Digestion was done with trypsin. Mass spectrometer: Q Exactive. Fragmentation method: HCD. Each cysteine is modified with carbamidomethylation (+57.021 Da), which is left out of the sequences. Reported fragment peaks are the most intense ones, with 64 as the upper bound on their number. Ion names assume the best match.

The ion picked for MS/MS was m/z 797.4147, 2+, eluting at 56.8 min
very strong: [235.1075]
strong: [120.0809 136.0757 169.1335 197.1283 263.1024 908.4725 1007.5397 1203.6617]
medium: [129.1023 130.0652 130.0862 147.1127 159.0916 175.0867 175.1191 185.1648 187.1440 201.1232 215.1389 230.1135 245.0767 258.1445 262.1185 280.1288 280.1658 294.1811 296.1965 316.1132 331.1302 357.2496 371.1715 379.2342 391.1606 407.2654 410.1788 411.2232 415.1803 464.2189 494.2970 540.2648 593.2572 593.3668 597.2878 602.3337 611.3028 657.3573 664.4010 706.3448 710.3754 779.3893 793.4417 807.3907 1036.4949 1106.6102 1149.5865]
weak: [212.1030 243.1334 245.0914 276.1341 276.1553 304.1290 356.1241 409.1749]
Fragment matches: 147.1127 (y1); 294.1811 (y2); 407.2654 (y3); 494.2970 (y4); 593.3668 (y5); 664.4010 (y6); 793.4417 (y7); 908.4725 (y8); 1007.5397 (y9); 1106.6102 (y10); 1203.6617 (y11); 602.3337 (y11++); 263.1024 (b2); 391.1606 (b3); 129.1023 (y1-H2O); 130.0862 (y1-NH3); 657.3573 (y12-H2O++); 245.0914 (b2-H2O); 235.1075 (a2); 169.1335 (internal-PV-CO); 197.1283 (internal-PV); 201.1232 (internal-SL); 245.0767 (internal-DE); 258.1445 (internal-AVS); 276.1341 (internal-FQ); 296.1965 (internal-PVV); 316.1132 (internal-DEA); 411.2232 (internal-PVVD); 415.1803 (internal-VDEA); 540.2648 (internal-PVVDE); 611.3028 (internal-PVVDEA); 120.0809 (imm(F))
Suggested sequence: DFQPVVDEAVSLFK
Certainty: 0.99
Error: +3.9 ppm | Matched intensity: 70% | Backbone bonds with an ion: 12 of 13 | Precursor neutral mass: 1592.815 Da | Order not fixed by the main ion series: D1-F2